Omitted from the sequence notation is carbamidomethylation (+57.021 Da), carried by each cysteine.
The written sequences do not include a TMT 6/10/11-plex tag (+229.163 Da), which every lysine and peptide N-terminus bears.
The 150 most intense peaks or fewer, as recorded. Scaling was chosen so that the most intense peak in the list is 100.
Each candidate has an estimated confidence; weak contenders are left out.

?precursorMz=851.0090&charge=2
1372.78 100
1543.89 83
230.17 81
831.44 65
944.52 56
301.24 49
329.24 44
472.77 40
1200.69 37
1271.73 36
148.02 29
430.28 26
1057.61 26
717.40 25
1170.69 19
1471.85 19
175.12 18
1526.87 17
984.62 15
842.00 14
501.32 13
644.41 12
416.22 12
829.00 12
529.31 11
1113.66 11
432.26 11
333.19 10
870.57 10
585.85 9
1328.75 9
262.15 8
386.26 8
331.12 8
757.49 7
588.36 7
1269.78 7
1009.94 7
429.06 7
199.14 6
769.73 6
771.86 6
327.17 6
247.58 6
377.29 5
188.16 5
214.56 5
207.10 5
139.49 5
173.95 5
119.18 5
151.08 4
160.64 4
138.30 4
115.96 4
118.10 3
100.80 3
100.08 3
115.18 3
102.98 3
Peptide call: VTASENLLLVVASR
Probability: 99%
PTMs: only the fixed ones
Calculated monoisotopic mass: 1700.0035 Da
Explained intensity: 67%
Bonds covered: 13 of 13
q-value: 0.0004
Source protein: Low-density lipoprotein receptor-related protein 2 (Lrp2, A2ARV4)
Location: 1431-1444
Species: Mus musculus
Precursor neutral mass: 1700.003 Da
Stretches of unproven order: none
Labelled peaks:
175.12: y1
199.14: int(VV)
230.17: cleaved tag
262.15: y2
301.24: a1
329.24: b1
331.12: int(SEN)
333.19: y3
430.28: b2
432.26: y4
501.32: b3
588.36: b4
644.41: y6
717.40: b5
757.49: y7
831.44: b6
842.00: parent-H2O 2+
870.57: y8
944.52: b7
984.62: y9
1057.61: b8
1113.66: y10
1170.69: b9
1200.69: y11
1271.73: y12
1372.78: y13

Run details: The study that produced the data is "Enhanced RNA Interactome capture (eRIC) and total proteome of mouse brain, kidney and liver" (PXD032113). Species: Mus musculus. Ex vivo enhanced RNA interactome capture (eRIC) was used to define the RNA-bound proteomes of mouse brain, kidney and liver, comparing UV-crosslinked organ cryosections with non-crosslinked controls and with the total proteome input. Sample details: strain: C57BL/6J; genotype: wild type. Proteolysis: trypsin. The data come from Orbitrap Fusion Lumos.